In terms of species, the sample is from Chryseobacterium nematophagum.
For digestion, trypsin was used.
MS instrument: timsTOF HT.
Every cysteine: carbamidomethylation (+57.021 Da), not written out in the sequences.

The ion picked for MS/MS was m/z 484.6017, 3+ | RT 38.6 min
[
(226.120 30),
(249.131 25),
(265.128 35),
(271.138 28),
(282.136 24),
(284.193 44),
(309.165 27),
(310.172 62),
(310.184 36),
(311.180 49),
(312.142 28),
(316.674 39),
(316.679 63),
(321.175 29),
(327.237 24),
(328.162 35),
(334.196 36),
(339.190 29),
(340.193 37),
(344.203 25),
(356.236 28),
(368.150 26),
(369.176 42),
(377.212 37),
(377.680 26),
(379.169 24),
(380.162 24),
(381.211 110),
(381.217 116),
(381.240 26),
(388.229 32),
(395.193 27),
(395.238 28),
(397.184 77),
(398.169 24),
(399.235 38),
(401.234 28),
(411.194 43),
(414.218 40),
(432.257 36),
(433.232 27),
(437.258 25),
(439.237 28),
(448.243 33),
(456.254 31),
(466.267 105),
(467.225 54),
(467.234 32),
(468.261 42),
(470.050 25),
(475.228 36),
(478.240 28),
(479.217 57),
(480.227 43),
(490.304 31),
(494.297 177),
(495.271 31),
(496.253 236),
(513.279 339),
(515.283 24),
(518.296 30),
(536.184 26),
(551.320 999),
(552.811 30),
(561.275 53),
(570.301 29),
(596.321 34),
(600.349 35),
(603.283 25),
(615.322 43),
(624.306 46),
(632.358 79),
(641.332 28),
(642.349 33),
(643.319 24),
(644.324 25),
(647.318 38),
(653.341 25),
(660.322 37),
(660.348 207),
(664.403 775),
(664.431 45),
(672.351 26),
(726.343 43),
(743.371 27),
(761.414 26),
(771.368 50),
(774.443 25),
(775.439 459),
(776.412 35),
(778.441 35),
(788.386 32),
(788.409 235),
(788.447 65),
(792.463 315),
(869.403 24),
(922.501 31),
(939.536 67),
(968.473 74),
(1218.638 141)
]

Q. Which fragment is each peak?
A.
| m/z | ion |
|---|---|
| 310.172 | y2 |
| 328.162 | int. NNV |
| 381.211 | y3 |
| 397.184 | b4-NH3 |
| 456.254 | int. KNNV |
| 475.228 | int. NNVF |
| 494.297 | y4 |
| 495.271 | b5-H2O |
| 496.253 | b5-NH3 |
| 513.279 | b5 |
| 551.320 | y5 |
| 643.319 | b6-NH3 |
| 653.341 | b12++ |
| 660.348 | b6 |
| 664.403 | y6 |
| 771.368 | b7-NH3 |
| 775.439 | y7-NH3 |
| 788.409 | b7 |
| 792.463 | y7 |
| 922.501 | y8-NH3 |
| 939.536 | y8 |

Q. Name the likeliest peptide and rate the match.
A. GKNNVFQIGLAYK
Estimated probability: 99%

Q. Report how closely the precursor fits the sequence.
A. Expected m/z 484.6050; deviation -6.9 ppm.

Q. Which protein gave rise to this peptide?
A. PorT family protein (D1632_11095, A0A3M7LBI4), residues 184 to 196 (other genes whose proteins hold it: 1).

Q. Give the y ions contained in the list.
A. y2, y3, y4, y5, y6, y7 and y8.